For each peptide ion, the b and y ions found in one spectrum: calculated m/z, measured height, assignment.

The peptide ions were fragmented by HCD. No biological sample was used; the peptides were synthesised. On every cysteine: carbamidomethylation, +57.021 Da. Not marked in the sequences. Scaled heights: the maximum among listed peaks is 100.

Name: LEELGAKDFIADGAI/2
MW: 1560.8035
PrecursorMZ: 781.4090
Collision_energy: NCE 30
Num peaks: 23
132.102 37 y1
203.139 34 y2
243.134 100 b2
260.160 11 y3
372.177 76 b3
446.225 11 y5
485.261 23 b4
502.258 5 b9++
558.800 8 b10++
594.319 7 b11++
613.319 16 b6
651.832 15 b12++
680.343 9 b13++
856.441 19 b8
1003.509 36 b9
1077.557 19 y11
1116.594 31 b10
1187.631 20 b11
1190.642 8 y12
1302.658 16 b12
1319.684 9 y13
1359.679 11 b13
1430.716 13 b14

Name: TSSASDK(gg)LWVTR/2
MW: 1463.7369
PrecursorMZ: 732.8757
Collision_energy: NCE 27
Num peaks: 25
175.119 18 y1
189.087 20 b2
276.119 8 b3
276.167 49 y2
347.156 9 b4
375.235 61 y3
434.188 4 b5
458.772 4 y6++
516.285 4 y7++
549.215 8 b6
559.801 25 y8++
561.314 91 y4
595.320 21 y9++
638.836 73 y10++
674.398 51 y5
682.352 29 y11++
791.353 14 b7
904.437 24 b8
916.536 40 y6
1031.563 50 y7
1090.516 15 b9
1118.595 100 y8
1189.632 49 y9
1276.664 35 y10
1290.632 4 b11

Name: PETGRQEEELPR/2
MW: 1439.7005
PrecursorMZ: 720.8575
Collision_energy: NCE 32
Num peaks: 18
175.119 35 y1
227.103 32 b2
272.172 33 y2
328.150 4 b3
385.256 55 y3
464.212 8 b8++
514.298 31 y4
528.733 19 b9++
541.273 11 b5
585.275 5 b10++
607.810 100 y10++
643.341 15 y5
798.374 11 b7
900.442 20 y7
927.417 23 b8
1056.459 43 b9
1169.543 32 b10
1266.596 10 b11

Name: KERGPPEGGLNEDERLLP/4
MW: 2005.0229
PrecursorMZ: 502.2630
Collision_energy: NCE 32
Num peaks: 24
116.071 100 y1
229.155 3 y2
258.145 2 b2
284.664 7 b5++
333.190 5 b6++
397.711 12 b7++
414.246 3 b3
426.222 5 b8++
454.733 26 b9++
471.267 2 b4
511.275 19 b10++
555.604 48 b15+++
568.296 11 b11++
578.304 5 y10++
593.299 8 b16+++
627.382 8 y5
632.818 2 b12++
690.331 7 b13++
742.409 7 y6
794.416 6 b7
832.903 14 b15++
851.437 2 b8
889.445 4 b16++
908.458 7 b9

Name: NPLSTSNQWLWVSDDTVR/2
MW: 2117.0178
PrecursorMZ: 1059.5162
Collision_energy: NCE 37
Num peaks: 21
175.119 64 y1
212.103 51 b2
274.187 13 y2
325.187 70 b3
375.235 100 y3
412.219 15 b4
490.262 84 y4
600.299 5 b6
605.289 13 y5
692.321 75 y6
791.389 53 y7
842.400 6 b8
897.426 4 y15++
977.469 89 y8
1090.553 67 y9
1276.632 45 y10
1404.691 15 y11
1518.734 16 y12
1605.766 18 y13
1706.813 13 y14
1793.845 15 y15

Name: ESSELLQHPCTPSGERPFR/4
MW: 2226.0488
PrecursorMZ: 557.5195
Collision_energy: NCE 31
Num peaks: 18
175.119 2 y1
217.082 14 b2
435.212 10 y11+++
473.249 4 y8++
480.898 21 y12+++
523.584 6 y13+++
523.773 3 y9++
561.279 34 y14+++
598.974 44 y15+++
603.788 7 y10++
641.988 14 y16+++
652.314 100 y11++
659.325 2 b6
670.999 19 y17+++
700.009 6 y18+++
720.844 23 y12++
784.873 10 y13++
841.415 4 y14++

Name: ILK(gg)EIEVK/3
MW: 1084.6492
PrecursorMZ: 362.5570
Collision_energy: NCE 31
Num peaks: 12
147.113 100 y1
227.175 19 b2
235.160 3 b3++
246.181 99 y2
356.224 6 b5++
375.224 32 y3
469.313 4 b3
486.790 3 y7++
488.308 54 y4
598.356 8 b4
617.350 80 y5
859.488 15 y6

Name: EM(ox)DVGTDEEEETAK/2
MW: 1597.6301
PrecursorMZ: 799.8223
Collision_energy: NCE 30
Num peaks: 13
147.113 5 y1
277.085 10 b2
319.198 11 y3
392.112 11 b3
448.240 7 y4
577.283 8 y5
706.325 9 y6
835.368 12 y7
950.395 18 y8
1051.443 16 y9
1108.464 100 y10
1207.532 10 y11
1322.559 24 y12

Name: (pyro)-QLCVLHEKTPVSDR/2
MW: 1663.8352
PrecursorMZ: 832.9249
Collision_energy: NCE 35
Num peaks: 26
175.119 39 y1
225.123 2 b2
290.146 3 y2
377.178 7 y3
385.154 100 b3
476.246 2 y4
484.222 35 b4
496.255 2 b8++
534.775 29 y9++
573.299 42 y5
591.317 13 y10++
597.307 6 b5
640.852 5 y11++
674.347 26 y6
720.867 4 y12++
734.365 21 b6
802.442 41 y7
863.408 13 b7
931.484 52 y8
991.503 6 b8
1068.543 50 y9
1092.551 4 b9
1181.627 20 y10
1280.696 2 y11
1288.672 1 b11
1490.731 2 b13

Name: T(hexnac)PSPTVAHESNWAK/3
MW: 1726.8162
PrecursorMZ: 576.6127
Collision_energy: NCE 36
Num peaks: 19
147.113 39 y1
218.150 28 y2
404.229 5 y3
436.206 12 y7++
471.725 11 y8++
518.272 3 y4
521.259 11 y9++
571.783 19 y10++
605.304 25 y5
620.309 100 y11++
663.826 47 y12++
712.352 32 y13++
734.347 30 y6
871.406 49 y7
942.443 57 y8
1041.511 23 y9
1142.559 19 y10
1239.612 44 y11
1326.644 29 y12

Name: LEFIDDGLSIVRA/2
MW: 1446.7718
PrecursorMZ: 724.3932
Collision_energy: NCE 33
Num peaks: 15
243.134 100 b2
246.156 9 y2
345.224 9 y3
390.202 37 b3
458.309 7 y4
503.286 1 b4
545.341 27 y5
658.425 6 y6
715.446 41 y7
790.362 1 b7
830.473 30 y8
945.500 90 y9
1058.584 35 y10
1205.652 34 y11
1334.695 4 y12

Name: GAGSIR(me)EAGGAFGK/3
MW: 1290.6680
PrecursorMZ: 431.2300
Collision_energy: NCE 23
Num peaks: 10
129.066 9 b2
186.087 1 b3
204.134 2 y2
351.203 1 y3
453.743 3 y9++
510.285 7 y10++
536.283 3 y6
553.801 10 y11++
582.312 100 y12++
813.421 1 b9

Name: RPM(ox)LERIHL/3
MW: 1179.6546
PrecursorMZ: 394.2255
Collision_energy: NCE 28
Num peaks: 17
132.102 27 y1
201.102 6 b3++
254.161 10 b2
269.161 10 y2
269.677 3 y4++
382.245 1 y3
400.216 62 b6++
401.197 9 b3
456.758 21 b7++
464.258 3 y7++
512.784 5 y8++
514.281 4 b4
525.287 100 b8++
538.346 4 y4
643.323 3 b5
667.389 5 y5
780.473 4 y6

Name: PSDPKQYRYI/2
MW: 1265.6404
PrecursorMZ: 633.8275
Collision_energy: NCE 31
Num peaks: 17
185.092 7 b2
295.165 2 y2
300.119 45 b3
435.745 8 y6++
451.266 3 y3
484.272 87 y7++
486.749 3 b8++
541.785 4 y8++
568.280 4 b9++
585.301 12 y9++
614.330 18 y4
653.325 3 b6
742.388 37 y5
870.483 16 y6
967.536 100 y7
1082.563 8 y8
1169.595 13 y9